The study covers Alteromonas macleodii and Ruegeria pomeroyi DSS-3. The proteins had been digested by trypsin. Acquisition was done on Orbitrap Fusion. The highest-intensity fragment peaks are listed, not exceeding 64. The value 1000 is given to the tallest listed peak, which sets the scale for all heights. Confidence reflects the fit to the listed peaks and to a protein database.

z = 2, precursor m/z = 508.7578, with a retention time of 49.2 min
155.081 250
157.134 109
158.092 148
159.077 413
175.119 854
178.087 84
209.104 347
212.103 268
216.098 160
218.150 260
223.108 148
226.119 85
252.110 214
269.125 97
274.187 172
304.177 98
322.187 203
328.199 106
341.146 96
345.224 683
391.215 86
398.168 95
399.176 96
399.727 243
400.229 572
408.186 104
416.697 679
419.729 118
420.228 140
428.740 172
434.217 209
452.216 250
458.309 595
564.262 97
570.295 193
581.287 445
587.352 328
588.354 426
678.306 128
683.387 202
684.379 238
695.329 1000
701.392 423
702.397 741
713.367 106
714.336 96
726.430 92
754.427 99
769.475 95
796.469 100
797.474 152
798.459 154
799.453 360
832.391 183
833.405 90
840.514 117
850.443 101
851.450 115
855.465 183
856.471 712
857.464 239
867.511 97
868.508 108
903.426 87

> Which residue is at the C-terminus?
R, arginine.

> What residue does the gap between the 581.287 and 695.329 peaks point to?
Measured gap 114.042 versus residue mass 114.043: a match to asparagine (N).

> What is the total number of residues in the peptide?
9 residues.

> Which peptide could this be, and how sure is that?
IAHNFGMAR
Estimated confidence: 99%

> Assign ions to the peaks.
y6: 695.329
y1: 175.119
y7²⁺: 416.697
y5: 581.287
y8²⁺: 452.216
y4: 434.217
b3: 322.187
y7: 832.391
y1-NH3: 158.092
y6-NH3: 678.306
a2: 157.134
y7-NH3²⁺: 408.186
b3-H2O: 304.177
y5-NH3: 564.262
int HNF: 399.176
y8: 903.426

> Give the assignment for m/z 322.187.
Ion b3 is the peak at m/z 322.187: the first 3 residues (IAH), charge 1+.